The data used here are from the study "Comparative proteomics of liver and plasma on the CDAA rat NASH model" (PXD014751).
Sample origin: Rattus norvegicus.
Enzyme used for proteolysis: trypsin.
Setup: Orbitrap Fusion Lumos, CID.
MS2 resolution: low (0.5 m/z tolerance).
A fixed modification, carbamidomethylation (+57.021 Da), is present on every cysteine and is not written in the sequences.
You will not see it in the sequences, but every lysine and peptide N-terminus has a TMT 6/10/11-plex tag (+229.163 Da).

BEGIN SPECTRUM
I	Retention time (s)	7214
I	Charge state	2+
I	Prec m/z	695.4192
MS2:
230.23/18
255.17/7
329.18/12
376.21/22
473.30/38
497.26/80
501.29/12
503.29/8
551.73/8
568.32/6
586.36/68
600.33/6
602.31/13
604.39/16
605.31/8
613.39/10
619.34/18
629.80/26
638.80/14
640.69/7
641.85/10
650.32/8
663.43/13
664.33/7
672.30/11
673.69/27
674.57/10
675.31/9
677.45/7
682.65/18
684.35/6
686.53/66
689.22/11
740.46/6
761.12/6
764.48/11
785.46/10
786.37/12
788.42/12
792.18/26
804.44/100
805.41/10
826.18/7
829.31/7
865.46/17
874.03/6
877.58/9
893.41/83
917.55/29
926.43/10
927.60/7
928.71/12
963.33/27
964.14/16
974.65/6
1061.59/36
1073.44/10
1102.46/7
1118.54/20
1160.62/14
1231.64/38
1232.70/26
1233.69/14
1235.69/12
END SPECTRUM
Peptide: VSSVSDLPK
Posterior probability: 99%
Also possible: none found
PTMs: only the fixed ones; Formula: C56[13C]8H110N12[15N]2O19; Theoretical neutral mass: 1388.8281 Da; Precursor mass error: -3.0 ppm; Organism: Rattus norvegicus; Specificity: one end was not made by the enzyme; Residues whose order the peaks leave open: S5-D6
Explained peaks: 804.44 b6; 586.36 y3; 686.53 precursor-H2O++; 473.30 y2; 1061.59 y8; 917.55 b7; 376.21 y1; 602.31 b4; 329.18 b1; 786.37 b6-H2O; 788.42 y5; 805.41 b6 13C; 503.29 b3; 568.32 y3-H2O; 684.35 y4-NH3; 974.65 y7